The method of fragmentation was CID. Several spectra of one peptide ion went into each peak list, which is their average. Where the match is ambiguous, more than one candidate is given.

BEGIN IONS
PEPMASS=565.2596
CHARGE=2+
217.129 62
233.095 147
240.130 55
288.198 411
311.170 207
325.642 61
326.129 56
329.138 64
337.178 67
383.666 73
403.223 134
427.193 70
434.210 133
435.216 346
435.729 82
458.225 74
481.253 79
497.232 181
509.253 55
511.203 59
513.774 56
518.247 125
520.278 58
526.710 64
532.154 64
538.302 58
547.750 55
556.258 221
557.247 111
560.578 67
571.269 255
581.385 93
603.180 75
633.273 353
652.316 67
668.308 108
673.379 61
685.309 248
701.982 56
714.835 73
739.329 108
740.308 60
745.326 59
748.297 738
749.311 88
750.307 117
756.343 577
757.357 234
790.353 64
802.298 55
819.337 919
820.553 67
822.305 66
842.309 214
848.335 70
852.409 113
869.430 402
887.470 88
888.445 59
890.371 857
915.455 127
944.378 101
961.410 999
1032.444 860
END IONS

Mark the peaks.
240.130 (b(3)); 288.198 (y(2)); 311.170 (b(4)); 329.138 (internal AAAD); 403.223 (y(3)); 497.232 (b(6)); 518.247 (y(4)); 633.273 (y(5)); 748.297 (y(6)); 749.311 (y(6) M+1); 802.298 (y(7)-NH3); 819.337 (y(7)); 842.309 (b(9)); 890.371 (y(8)); 944.378 (y(9)-NH3); 961.410 (y(9)); 1032.444 (y(10))

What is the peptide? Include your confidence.
* PAAAADDDDLR - very strong

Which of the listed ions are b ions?
b3, b4, b6 and b9.

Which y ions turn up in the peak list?
y2, y3, y4, y5, y6, y7, y8, y9 and y10.